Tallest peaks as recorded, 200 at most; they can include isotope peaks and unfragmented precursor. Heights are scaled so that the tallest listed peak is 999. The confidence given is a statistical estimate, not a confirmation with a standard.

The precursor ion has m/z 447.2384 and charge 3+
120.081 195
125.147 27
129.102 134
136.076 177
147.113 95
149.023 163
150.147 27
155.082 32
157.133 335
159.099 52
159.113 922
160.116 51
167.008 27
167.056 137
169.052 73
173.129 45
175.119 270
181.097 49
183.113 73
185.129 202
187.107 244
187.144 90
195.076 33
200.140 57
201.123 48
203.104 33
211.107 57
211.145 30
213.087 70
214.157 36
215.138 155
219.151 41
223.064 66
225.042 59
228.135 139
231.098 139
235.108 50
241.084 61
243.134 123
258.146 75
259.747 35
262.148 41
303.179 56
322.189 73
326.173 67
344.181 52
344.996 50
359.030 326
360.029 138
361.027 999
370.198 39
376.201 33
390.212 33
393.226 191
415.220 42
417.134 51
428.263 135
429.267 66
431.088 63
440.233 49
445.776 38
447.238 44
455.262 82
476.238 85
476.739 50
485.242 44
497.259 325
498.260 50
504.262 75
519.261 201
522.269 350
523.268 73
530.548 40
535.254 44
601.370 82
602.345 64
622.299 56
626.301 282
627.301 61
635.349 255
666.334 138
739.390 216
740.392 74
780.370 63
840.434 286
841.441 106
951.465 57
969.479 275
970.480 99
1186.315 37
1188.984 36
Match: SVALETLEGHQR [0.99]
Mods: none; Cleavages seen: 10 of 11; Neutral mass: 1338.693 Da
Fragment assignments:
159.113 → a2
497.259 → y4
840.434 → y7
626.301 → y5
969.479 → y8
175.119 → y1
187.107 → b2
739.390 → y6
519.261 → b10++
841.441 → y7 isotope
970.480 → y8 isotope
476.238 → y8-H2O++
258.146 → b3
740.392 → y6 isotope
326.173 → int. LET-H2O
627.301 → y5 isotope
951.465 → y8-H2O
303.179 → y2
344.181 → int. LET
160.116 → a2 isotope
476.739 → y8-H2O++ isotope
498.260 → y4 isotope
440.233 → y3
485.242 → y8++
447.238 → parent+++
415.220 → int. ALET
370.198 → y6++

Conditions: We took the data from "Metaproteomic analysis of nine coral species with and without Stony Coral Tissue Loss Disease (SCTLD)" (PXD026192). The protease here was trypsin. Mass spectrometer: Orbitrap Fusion Lumos.